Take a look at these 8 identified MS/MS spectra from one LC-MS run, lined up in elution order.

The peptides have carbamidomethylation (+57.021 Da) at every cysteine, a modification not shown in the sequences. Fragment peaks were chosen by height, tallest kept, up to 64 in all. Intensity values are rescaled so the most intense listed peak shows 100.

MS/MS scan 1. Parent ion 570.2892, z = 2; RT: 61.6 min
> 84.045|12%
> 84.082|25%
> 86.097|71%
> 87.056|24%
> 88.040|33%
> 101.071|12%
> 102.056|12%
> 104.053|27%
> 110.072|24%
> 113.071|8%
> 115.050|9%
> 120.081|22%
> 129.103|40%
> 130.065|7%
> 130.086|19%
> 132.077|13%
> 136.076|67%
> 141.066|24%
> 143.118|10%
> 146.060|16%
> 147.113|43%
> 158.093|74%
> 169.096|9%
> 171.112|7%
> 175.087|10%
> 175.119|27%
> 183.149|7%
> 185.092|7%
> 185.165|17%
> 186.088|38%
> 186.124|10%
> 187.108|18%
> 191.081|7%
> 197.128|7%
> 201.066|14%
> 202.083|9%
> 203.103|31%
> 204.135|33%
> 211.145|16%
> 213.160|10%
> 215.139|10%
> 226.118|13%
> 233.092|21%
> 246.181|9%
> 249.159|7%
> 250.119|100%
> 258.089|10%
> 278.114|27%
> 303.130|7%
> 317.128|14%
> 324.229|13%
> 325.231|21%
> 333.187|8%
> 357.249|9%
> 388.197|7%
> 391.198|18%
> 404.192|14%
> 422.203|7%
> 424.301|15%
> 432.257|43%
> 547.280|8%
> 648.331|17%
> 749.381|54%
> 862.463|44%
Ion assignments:
y1: 175.119
y3: 333.187
y4: 432.257
y5: 547.280
y6: 648.331
y7: 749.381
y8: 862.463
b2: 278.114
b3: 391.198
y1-NH3: 158.093
a1: 87.056
a2: 250.119
int(TT-H2O): 185.092
int(LT-H2O): 197.128
int(TT): 203.103
int(LT): 215.139
Imm-L/I: 86.097
Imm-D: 88.040
Imm-Y: 136.076
Candidate: NYLTTDVGTR, very strong, 99%
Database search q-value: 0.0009

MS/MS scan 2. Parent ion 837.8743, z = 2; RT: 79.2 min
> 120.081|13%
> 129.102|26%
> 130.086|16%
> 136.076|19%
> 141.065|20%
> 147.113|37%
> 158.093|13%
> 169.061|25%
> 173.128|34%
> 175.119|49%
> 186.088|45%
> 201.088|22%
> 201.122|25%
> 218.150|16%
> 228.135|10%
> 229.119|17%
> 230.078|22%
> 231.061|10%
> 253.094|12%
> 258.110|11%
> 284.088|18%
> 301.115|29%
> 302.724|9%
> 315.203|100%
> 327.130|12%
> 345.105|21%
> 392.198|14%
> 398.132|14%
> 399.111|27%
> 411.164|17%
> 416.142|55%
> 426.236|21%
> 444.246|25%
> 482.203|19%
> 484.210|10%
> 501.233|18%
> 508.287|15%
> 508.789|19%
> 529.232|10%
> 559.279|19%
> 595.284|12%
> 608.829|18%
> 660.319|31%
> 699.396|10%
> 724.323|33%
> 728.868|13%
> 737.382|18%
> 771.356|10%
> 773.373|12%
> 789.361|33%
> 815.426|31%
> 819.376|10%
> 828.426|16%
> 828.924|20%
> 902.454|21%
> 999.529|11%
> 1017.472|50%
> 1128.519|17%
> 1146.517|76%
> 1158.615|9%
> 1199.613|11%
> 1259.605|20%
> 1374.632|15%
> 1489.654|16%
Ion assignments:
y1: 147.113
y2: 218.150
y3: 315.203
y4: 444.246
y5: 559.279
y6: 660.319
y7: 789.361
y8: 902.454
y9: 1017.472
y10: 1146.517
y11: 1259.605
y12: 1374.632
y13: 1489.654
b2: 186.088
b3: 301.115
b4: 416.142
b5: 529.232
y1-H2O: 129.102
y1-NH3: 130.086
y2-NH3: 201.122
y4-H2O: 426.236
y7-H2O: 771.356
y10-H2O: 1128.519
b2-NH3: 169.061
b3-NH3: 284.088
b4-H2O: 398.132
b4-NH3: 399.111
a2: 158.093
a5: 501.233
int(DI): 229.119
int(ND): 230.078
int(DD): 231.061
int(NDD): 345.105
Candidate: ANDDIEDLETDEPAK, very strong, 99%
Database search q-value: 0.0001

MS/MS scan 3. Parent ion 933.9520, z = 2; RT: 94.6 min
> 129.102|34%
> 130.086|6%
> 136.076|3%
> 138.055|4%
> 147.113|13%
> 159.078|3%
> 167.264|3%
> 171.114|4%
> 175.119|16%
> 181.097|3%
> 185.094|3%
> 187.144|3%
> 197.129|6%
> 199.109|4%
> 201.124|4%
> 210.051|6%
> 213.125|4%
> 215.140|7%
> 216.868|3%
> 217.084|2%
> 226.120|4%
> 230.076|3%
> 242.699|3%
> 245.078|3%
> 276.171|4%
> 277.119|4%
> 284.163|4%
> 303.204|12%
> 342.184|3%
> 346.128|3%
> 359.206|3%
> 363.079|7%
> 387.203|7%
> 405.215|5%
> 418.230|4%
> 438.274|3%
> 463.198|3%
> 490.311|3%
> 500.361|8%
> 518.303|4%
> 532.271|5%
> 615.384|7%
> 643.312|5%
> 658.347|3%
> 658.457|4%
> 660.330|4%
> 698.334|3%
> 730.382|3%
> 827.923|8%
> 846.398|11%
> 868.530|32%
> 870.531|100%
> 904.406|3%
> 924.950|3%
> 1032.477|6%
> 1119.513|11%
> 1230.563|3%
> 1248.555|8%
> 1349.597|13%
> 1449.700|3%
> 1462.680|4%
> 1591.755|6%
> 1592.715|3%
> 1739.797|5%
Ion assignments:
y1: 147.113
y3: 303.204
y4: 418.230
y5: 532.271
y6: 660.330
y8: 846.398
y9: 1032.477
y10: 1119.513
y11: 1248.555
y12: 1349.597
y13: 1462.680
b2: 276.171
b3: 405.215
b4: 518.303
y1-H2O: 129.102
y1-NH3: 130.086
y6-NH3: 643.312
b3-H2O: 387.203
b6-H2O: 730.382
prec-H2O++: 924.950
Candidate: KFELTESWGEQNDGVK, very strong, 99%
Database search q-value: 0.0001

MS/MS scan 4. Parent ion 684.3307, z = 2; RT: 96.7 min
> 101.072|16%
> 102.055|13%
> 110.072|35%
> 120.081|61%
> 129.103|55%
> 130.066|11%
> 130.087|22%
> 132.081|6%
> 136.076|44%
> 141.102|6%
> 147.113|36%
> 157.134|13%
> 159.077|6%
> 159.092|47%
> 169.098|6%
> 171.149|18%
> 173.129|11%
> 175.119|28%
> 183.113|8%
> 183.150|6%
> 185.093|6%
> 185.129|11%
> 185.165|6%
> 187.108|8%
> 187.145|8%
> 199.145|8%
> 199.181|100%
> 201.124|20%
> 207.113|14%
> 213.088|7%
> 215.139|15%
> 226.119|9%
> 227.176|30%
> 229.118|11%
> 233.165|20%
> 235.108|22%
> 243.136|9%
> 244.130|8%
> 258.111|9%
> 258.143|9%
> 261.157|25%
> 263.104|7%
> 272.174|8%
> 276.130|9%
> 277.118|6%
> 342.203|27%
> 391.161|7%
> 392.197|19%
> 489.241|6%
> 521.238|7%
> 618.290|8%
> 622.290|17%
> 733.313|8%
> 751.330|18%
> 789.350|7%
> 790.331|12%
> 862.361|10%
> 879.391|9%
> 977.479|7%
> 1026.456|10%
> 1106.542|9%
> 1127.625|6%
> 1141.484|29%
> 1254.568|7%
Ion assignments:
y1: 147.113
y2: 261.157
y3: 392.197
y4: 521.238
y5: 622.290
y6: 751.330
y7: 879.391
y8: 1026.456
y9: 1141.484
y10: 1254.568
b2: 227.176
b3: 342.203
y1-H2O: 129.103
y1-NH3: 130.087
y2-NH3: 244.130
y6-H2O: 733.313
y7-NH3: 862.361
a2: 199.181
int(LD-CO): 201.124
int(LD): 229.118
int(DF-CO): 235.108
int(QE): 258.111
int(DF): 263.104
int(DFQ): 391.161
Imm-Q: 101.072
Imm-E: 102.055
Imm-F: 120.081
Candidate: LLDFQETEMNK, very strong, 99%
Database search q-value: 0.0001

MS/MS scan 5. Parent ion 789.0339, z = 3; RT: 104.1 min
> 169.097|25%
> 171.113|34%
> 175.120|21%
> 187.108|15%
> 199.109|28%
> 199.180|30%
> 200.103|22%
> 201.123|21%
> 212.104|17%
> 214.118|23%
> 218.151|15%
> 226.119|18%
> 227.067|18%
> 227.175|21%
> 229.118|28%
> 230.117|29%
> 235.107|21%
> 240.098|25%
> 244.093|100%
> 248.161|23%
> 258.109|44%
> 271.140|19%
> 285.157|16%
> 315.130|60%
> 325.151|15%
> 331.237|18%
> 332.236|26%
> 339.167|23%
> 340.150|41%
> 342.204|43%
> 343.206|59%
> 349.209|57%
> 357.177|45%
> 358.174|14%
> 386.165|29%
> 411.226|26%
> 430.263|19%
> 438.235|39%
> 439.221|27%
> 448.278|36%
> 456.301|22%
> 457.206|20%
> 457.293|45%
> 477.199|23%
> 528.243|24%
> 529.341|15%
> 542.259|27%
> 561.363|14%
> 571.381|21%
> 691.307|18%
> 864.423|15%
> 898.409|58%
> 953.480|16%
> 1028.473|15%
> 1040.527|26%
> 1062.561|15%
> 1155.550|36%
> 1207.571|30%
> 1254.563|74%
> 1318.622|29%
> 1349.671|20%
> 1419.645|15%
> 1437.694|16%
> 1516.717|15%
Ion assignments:
y2: 248.161
y3: 349.209
y4: 448.278
y5: 561.363
y8: 953.480
y9: 1040.527
y10: 1155.550
y11: 1318.622
y12: 1419.645
y13: 1516.717
b2: 244.093
b3: 315.130
b4: 386.165
b5: 457.206
b6: 528.243
b7: 691.307
y4-H2O: 430.263
y7-NH3++: 411.226
b2-NH3: 227.067
a4: 358.174
int(AAA): 214.118
int(QAA): 271.140
int(AAAA): 285.157
int(ASPT): 357.177
int(PTYD): 477.199
Candidate: DQAAAAYASPTYDSDNYIVTTK, very strong, 99%
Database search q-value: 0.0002

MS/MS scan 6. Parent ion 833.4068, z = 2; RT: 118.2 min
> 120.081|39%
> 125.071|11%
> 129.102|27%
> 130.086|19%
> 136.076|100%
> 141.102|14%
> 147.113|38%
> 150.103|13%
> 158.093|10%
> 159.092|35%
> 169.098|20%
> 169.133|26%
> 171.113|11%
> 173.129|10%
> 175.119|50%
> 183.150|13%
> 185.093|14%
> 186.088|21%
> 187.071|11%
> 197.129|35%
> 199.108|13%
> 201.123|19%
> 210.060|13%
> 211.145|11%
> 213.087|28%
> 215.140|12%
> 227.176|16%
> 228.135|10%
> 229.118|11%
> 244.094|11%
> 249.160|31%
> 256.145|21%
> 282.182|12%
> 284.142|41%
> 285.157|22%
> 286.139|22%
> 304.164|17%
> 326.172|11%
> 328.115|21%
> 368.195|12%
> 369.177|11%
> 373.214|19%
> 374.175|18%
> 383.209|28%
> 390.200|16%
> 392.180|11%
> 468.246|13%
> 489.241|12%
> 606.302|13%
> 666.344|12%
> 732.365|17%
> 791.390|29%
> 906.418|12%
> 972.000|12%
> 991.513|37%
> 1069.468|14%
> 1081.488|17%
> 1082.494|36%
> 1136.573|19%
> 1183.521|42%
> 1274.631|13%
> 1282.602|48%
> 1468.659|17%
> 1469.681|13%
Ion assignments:
y1: 147.113
y3: 390.200
y5: 666.344
y8: 991.513
y11: 1274.631
b3: 392.180
b4: 489.241
y1-H2O: 129.102
y1-NH3: 130.086
b3-H2O: 374.175
a2: 249.160
int(API): 282.182
int(PID): 326.172
int(DPD): 328.115
Imm-Y: 136.076
Candidate: LYDPDAPIDYINEK, strong, 90%
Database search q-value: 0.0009

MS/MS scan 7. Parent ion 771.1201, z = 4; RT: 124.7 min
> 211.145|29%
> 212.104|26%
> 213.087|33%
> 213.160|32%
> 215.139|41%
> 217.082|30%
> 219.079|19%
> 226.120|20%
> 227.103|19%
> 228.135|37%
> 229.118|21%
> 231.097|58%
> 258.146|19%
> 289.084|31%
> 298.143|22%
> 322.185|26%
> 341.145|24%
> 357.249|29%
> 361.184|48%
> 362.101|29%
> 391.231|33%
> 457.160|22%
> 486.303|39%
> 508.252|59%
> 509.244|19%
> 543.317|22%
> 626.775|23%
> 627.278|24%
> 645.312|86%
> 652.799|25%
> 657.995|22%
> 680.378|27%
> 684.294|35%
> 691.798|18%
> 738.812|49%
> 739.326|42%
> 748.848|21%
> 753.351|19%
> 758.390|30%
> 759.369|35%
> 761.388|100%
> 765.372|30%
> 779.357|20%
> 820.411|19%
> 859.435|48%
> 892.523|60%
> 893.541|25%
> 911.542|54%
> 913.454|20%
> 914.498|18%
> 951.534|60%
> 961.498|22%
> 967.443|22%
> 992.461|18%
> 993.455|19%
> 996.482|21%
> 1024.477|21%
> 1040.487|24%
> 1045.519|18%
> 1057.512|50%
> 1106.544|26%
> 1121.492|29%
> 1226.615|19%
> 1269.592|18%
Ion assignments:
y3: 357.249
y5: 543.317
y6: 680.378
y9: 951.534
y19++: 1040.487
y21+++: 765.372
y23++: 1269.592
Candidate: AITEEDETLEEHEGFADTLGTLHGEPIK, strong, 90%
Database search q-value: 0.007

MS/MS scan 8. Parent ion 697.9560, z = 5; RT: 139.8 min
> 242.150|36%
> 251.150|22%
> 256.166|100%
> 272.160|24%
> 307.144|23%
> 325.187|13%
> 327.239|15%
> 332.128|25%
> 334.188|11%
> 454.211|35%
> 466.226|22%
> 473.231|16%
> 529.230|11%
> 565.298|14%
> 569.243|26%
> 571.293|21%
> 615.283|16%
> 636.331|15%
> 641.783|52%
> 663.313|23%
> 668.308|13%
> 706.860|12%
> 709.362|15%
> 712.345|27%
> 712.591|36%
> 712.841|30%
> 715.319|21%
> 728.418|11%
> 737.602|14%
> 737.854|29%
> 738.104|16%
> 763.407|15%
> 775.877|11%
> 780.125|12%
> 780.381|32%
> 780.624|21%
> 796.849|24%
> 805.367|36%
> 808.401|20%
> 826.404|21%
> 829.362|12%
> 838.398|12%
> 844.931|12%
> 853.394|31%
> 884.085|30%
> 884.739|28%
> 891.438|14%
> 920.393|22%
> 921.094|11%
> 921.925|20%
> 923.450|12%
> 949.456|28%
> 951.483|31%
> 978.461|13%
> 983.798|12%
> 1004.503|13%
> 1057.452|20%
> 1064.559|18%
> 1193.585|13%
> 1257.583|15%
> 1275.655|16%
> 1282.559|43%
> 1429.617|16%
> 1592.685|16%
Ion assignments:
y2: 307.144
y3: 454.211
y4: 569.243
y5: 668.308
y6: 805.367
y7: 920.393
y8: 1057.452
y8++: 529.230
y10: 1282.559
y10++: 641.783
y11: 1429.617
y11++: 715.319
y12: 1592.685
y12++: 796.849
y13++: 853.394
y14++: 921.925
y15++: 978.461
y20+++: 838.398
y21+++: 884.085
y23+++: 949.456
b3: 256.166
int(ALG): 242.150
int(LH): 251.150
int(GLT): 272.160
int(PVH): 334.188
Candidate: ALALGLTPVHNSQVELHLYFPQHDHVDFCK, very strong, 99%
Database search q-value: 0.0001

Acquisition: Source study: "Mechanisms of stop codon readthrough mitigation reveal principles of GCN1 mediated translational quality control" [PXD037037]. Species in the dataset: Caenorhabditis elegans and Homo sapiens. Protease used: trypsin. Acquisition details: instrument Q Exactive HF, fragmentation HCD.